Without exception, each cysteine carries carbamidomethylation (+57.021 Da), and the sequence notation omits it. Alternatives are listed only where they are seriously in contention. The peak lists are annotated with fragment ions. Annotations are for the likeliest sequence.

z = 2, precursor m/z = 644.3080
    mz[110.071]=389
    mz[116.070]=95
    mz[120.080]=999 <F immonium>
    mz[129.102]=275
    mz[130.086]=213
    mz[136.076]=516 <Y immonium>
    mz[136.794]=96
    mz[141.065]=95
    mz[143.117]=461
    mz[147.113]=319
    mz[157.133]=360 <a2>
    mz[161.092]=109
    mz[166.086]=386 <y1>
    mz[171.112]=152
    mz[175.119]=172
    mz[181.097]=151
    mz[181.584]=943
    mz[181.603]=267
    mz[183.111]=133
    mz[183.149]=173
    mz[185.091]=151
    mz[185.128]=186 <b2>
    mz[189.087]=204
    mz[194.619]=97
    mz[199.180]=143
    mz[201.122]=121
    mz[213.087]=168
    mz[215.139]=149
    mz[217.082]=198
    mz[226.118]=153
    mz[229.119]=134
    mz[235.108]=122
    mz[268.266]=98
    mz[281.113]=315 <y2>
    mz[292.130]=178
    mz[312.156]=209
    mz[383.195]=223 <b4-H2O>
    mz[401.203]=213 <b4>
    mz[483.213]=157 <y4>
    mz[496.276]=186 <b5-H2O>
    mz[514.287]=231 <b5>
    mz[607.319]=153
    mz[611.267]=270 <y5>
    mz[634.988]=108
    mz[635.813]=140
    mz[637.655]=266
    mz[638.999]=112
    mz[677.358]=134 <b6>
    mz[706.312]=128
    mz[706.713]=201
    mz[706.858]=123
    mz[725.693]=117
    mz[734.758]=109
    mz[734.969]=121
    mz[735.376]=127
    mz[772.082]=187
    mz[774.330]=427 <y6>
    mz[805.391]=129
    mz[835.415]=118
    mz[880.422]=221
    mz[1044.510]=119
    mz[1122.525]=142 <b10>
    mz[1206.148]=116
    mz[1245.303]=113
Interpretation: AIDTIYQTTDF (99%)
PTMs: none
Chemical formula: C58H86N12O21
Calculated mass: 1286.6030 Da
Intensity explained: 35%
Bond coverage: 7 of 10
Source protein: Disintegrin and metalloproteinase domain-containing protein 10 (ADAM10, O14672)
Measured neutral mass: 1286.601 Da
Specificity: one end was not made by the enzyme
Order not fixed by the main ion series: A1-I2, D3-T4

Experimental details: Derived from Homo sapiens. Conditions of this sample: material: sural nerve tissue, fresh frozen; extract: RIPA buffer then 8 M urea, Bullet Blender; dose: 4700 µg tissue. Enzymatic digestion was performed using trypsin. Which instrument and fragmentation? Orbitrap Eclipse and HCD.